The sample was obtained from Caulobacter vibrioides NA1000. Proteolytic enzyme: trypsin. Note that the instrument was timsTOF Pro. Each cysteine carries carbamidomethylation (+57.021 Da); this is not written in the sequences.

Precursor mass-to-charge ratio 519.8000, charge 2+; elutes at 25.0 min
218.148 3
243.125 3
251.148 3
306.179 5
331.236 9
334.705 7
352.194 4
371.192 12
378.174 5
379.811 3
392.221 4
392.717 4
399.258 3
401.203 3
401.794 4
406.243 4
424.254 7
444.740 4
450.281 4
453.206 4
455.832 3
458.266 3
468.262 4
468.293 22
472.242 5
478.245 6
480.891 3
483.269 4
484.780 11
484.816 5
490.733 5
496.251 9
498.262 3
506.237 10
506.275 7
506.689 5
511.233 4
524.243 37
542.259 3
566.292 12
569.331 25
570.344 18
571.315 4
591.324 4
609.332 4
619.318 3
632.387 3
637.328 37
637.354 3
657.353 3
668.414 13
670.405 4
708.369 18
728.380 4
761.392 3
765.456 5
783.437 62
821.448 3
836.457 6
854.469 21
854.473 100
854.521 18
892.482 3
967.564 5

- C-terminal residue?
  Residue: lysine (K).

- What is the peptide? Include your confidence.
  ALADVTHLAK [confident, 99%]

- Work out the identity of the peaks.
  y2 (218.148), HL internal (251.148), y3 (331.236), y6^2 (334.705), b4 (371.192), y7^2 (392.221), y4-18 (450.281), DVTH internal (453.206), y4 (468.293), y5 (569.331), b6 (571.315), y6 (668.414), b7 (708.369), y7 (783.437), b8 (821.448), y8-18 (836.457), y8 (854.473), b9 (892.482), y9 (967.564)

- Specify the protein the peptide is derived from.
  Ribonuclease D (rnd, A0A0H3CAA2), residues 150 to 159.